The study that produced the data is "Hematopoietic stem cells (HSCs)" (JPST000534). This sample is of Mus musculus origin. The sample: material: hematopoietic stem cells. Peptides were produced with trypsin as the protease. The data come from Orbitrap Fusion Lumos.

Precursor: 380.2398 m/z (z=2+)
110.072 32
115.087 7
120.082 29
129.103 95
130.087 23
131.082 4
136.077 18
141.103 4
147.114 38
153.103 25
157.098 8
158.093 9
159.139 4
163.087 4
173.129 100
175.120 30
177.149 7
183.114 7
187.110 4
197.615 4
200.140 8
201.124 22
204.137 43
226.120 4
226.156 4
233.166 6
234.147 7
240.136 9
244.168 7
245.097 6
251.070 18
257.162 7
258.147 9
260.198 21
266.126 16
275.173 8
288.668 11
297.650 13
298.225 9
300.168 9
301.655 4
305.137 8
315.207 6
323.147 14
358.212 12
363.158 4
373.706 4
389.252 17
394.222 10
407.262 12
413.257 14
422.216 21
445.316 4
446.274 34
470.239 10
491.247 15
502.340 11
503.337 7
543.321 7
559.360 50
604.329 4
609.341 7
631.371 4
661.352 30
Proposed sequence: KELKGGK
Chance of being right: 80%
Alternatives: none found
What each peak is: 129.103 -> y1-H2O | 130.087 -> y1-NH3 | 147.114 -> y1 | 187.110 -> y2-NH3 | 204.137 -> y2 | 240.136 -> b2-H2O | 258.147 -> b2 | 389.252 -> y4 | 502.340 -> y5 | 631.371 -> y6